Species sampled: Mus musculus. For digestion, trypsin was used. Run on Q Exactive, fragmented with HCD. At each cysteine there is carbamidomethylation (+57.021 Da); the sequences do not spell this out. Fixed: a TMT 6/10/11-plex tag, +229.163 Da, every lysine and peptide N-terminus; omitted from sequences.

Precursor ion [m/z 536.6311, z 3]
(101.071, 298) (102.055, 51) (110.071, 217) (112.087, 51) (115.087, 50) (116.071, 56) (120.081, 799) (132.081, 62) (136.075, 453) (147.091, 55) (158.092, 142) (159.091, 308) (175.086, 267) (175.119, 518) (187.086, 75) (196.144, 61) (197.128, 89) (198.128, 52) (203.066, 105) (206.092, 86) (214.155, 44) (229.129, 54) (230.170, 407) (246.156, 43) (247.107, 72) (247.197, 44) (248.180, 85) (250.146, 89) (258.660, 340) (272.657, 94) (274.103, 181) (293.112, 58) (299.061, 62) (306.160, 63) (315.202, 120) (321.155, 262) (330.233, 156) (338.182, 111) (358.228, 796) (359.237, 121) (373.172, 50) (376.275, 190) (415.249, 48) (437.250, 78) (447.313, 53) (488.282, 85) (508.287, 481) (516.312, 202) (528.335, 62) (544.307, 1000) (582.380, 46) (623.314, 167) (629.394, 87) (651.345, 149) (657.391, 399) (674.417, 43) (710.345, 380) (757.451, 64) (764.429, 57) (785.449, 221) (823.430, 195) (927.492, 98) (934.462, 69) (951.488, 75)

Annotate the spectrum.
{"y1": 175.119, "y2": 338.182, "y3": 437.250, "y4": 508.287, "y5": 623.314, "y6": 710.345, "y7": 823.430, "y8": 951.488, "b1": 358.228, "b2": 544.307, "b3": 657.391, "b4": 785.449, "y1-NH3": 158.092, "y2-NH3": 321.155, "y8-NH3": 934.462, "a1": 330.233, "a2": 516.312, "a3": 629.394, "a4": 757.451, "int(SD)": 203.066, "int(SDA)": 274.103, "int(SDAV)": 373.172, "Imm-Q": 101.071, "Imm-R-NH3": 112.087, "Imm-Y": 136.075, "Imm-W": 159.091, "whole tag": 230.170}

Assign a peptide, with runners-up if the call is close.
QWIQISDAVYR (confidence 99%)

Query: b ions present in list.
b1, b2, b3 and b4.

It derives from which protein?
Protein Niban 2 (Niban2, Q8R1F1), residues 267 to 277.